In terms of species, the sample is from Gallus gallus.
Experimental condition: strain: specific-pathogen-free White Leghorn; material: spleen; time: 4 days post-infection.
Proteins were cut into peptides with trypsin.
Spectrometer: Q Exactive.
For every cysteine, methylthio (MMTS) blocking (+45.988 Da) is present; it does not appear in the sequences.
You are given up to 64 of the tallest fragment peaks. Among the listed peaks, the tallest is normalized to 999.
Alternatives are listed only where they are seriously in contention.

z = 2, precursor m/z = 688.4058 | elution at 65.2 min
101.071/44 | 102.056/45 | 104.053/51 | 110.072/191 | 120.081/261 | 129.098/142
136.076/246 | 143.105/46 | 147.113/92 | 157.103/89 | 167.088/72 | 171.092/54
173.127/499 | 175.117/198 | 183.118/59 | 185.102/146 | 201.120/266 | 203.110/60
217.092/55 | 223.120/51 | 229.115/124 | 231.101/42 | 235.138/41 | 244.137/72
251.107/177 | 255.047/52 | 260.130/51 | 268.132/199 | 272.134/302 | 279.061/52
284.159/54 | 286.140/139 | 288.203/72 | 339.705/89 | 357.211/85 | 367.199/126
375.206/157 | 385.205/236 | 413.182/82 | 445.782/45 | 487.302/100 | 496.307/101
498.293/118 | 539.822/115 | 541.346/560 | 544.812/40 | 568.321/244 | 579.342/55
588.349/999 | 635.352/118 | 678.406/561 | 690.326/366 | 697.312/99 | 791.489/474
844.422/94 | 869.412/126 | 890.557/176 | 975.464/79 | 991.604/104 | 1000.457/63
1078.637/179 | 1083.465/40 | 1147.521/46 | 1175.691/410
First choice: SIPSTVIHPAVVR
Posterior probability: 0.99
Not ruled out: none close
Theoretical neutral mass: 1374.7983 Da | Error: -0.9 ppm | Cleavages seen: 8 of 12 | From protein: Translation initiation factor eIF2B subunit delta (EIF2B4, A0A8V0Y022) | Observed mass: 1374.797 Da | Order taken from the database: S1-I2, P9-V12
Interpreted peaks: 175.12 y1 +R, 541.35 y5, 678.41 y6 +H, 339.71 y6 2+, 791.49 y7 +I, 890.56 y8 +V, 445.78 y8 2+, 991.60 y9 +T, 496.31 y9 2+, 1078.64 y10 +S, 539.82 y10 2+, 1175.69 y11 +P, 588.35 y11 2+, 385.21 b4, 487.30 y9-H2O 2+, 579.34 y11-H2O 2+, 367.20 b4-H2O, 173.13 a2, 357.21 a4, 286.14 int. PST, 498.29 int. PSTVI, 635.35 int. PSTVIH, 110.07 imm(H)